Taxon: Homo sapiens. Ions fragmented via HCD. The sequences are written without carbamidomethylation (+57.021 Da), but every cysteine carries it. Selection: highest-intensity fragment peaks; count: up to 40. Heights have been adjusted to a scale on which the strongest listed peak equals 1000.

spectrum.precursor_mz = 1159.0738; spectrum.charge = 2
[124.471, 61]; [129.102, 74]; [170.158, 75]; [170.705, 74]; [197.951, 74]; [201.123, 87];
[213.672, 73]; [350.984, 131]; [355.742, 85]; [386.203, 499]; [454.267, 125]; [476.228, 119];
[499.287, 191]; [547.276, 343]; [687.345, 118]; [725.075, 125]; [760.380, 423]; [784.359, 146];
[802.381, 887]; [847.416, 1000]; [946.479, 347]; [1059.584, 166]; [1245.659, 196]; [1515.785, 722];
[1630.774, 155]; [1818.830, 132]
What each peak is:
  129.102 y1-H2O
  201.123 b2
  386.203 b4
  476.228 y4
  499.287 b5
  547.276 y5
  687.345 b7
  760.380 y8
  784.359 b8-H2O
  802.381 b8
  847.416 y9
  946.479 y10
  1059.584 y11
  1515.785 y16
  1630.774 y17
  1818.830 y19
Best candidate: ISGQIGMDPSSGQLVSGGVAEEAK
Confidence in the match: 0.90
PTMs: none | Theoretical neutral mass: 2316.1267 Da | Explained intensity: 84% | Neutral mass: 2316.133 Da